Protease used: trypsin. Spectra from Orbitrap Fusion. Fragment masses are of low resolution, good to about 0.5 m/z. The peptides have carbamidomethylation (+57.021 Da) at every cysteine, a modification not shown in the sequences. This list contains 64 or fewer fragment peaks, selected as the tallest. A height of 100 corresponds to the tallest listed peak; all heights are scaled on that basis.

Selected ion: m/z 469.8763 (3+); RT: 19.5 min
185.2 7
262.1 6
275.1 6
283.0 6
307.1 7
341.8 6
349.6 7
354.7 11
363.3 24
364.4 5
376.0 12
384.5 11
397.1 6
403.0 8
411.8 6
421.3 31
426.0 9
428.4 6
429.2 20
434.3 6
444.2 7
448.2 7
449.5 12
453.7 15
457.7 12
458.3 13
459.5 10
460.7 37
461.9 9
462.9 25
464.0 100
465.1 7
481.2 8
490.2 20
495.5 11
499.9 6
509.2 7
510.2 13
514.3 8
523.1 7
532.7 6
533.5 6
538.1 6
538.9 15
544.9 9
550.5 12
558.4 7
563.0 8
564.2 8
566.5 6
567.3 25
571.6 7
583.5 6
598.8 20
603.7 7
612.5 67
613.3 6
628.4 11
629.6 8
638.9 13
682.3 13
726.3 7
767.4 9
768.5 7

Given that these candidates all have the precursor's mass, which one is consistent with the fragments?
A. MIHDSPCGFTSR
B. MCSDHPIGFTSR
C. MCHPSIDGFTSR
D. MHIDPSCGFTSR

Choice C, MCHPSIDGFTSR.

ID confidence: very strong, 99%
Peak annotations:
262.1 → y2
307.1 → b5 2+
341.8 → y6 2+
354.7 → b6-H2O 2+
363.3 → y3
364.4 → y3 13C
421.3 → b7 2+
429.2 → b3
464.0 → parent-H2O 3+
490.2 → y9 2+
510.2 → y4
514.3 → b9-H2O 2+
567.3 → y5
638.9 → y11 2+
682.3 → y6
726.3 → b6